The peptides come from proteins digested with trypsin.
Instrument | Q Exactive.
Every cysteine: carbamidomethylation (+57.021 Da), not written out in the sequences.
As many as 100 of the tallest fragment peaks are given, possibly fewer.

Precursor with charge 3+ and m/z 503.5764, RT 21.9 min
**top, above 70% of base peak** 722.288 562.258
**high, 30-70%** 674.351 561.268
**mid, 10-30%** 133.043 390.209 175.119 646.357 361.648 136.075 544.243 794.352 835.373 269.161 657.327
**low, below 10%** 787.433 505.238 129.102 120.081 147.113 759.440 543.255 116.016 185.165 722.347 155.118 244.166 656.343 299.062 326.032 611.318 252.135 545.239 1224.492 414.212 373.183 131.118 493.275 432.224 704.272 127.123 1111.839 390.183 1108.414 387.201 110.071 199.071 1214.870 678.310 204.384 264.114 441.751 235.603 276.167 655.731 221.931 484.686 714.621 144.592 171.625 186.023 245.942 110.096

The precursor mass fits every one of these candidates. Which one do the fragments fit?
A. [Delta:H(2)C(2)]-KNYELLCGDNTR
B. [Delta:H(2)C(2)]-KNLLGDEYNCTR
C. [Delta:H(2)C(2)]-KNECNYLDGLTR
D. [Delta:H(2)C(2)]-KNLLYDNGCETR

[Delta:H(2)C(2)]-KNYELLCGDNTR, candidate A. b and y ions matched: 14 for A, 4 for B, 4 for C and 4 for D.

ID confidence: 0.90
Ion assignments: {"127.123": "a1", "133.043": "Imm-C(cam)", "136.075": "Imm-Y", "155.118": "b1", "175.119": "y1", "252.135": "b2-NH3", "269.161": "b2", "276.167": "y2", "361.648": "y6++", "373.183": "y3-NH3", "390.209": "y3", "414.212": "b3-H2O", "432.224": "b3", "505.238": "y4", "543.255": "b4-H2O", "544.243": "b4-NH3", "561.268": "b4", "562.258": "y5", "646.357": "a5", "656.343": "b5-H2O", "657.327": "b5-NH3", "674.351": "b5", "704.272": "y6-H2O", "722.288": "y6", "759.440": "a6", "787.433": "b6", "835.373": "y7"}